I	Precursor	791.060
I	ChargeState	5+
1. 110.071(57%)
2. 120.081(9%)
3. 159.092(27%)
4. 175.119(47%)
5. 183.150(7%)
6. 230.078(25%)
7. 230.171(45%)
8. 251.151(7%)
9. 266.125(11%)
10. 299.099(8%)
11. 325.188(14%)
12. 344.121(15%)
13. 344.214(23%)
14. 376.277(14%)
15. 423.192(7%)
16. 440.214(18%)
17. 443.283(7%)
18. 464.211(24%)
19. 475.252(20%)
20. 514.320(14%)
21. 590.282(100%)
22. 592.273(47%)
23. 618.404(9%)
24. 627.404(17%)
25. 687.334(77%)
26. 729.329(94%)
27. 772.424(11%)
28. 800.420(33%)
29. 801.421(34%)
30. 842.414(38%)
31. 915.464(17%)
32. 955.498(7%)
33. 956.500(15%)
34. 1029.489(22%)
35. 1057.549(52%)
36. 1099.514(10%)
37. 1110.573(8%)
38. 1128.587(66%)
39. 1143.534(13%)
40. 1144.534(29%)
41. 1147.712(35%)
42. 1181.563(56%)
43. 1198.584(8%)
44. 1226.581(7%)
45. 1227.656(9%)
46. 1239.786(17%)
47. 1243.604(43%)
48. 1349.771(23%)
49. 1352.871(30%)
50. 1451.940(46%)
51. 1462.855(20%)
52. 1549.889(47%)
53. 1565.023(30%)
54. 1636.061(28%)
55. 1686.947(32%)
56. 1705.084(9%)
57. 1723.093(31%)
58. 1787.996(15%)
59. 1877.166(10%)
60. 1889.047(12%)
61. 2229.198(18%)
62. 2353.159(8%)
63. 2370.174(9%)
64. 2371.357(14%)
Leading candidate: [TMT6plex]-NVALPK[TMT6plex]GTIVLASPGWTTHSISDGK[TMT6plex]DLEK[TMT6plex]
Confidence in the match: 99%
Other possibilities: none close
PTMs: a TMT 6/10/11-plex tag on the N-terminus, a TMT 6/10/11-plex tag on K6, a TMT 6/10/11-plex tag on K25 and a TMT 6/10/11-plex tag on K29
Chemical formula: C167[13C]16H300N40[15N]4O51
Theoretical neutral mass: 3950.2652 Da
Cleavages seen: 20 of 28
Protein's organism: Homo sapiens
Order not shown by the fragments: P5-T8, P14-G15, S22-D23, G24-D26, L27-E28
Annotated peaks: 376.28 = y(1), 618.40 = y(3), 1147.71 = y(6), 1349.77 = y(8), 1462.86 = y(9), 1549.89 = y(10), 1686.95 = y(11), 1788.00 = y(12), 1889.05 = y(13), 2229.20 = y(16), 344.21 = b(1), 443.28 = b(2), 514.32 = b(3), 627.40 = b(4), 1239.79 = b(8), 1352.87 = b(9), 1451.94 = b(10), 1565.02 = b(11), 1636.06 = b(12), 1723.09 = b(13), 1877.17 = b(15), 1705.08 = b(13)-H2O, 110.07 = imm H, 159.09 = imm W, 230.17 = whole tag

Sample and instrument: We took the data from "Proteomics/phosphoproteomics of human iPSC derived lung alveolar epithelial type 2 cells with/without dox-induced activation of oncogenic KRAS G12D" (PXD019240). Sample from Homo sapiens. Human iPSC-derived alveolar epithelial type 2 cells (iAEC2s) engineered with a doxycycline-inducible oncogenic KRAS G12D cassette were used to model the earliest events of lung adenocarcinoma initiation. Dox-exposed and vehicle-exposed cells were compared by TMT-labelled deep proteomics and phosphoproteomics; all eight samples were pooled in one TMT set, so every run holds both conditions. Sample details: strain: iPSC line with NKX2-1 GFP and SFTPC tdTomato reporters; material: iPSC-derived alveolar epithelial type 2 cells; genotype: doxycycline-inducible KRAS G12D in AAVS1; extract: whole proteome; tmt mix: doxycycline vs vehicle. Digested with trypsin. Source instrument: Q Exactive HF-X. Fragment peaks have been charge-reduced to 1+ wherever their charge could be determined.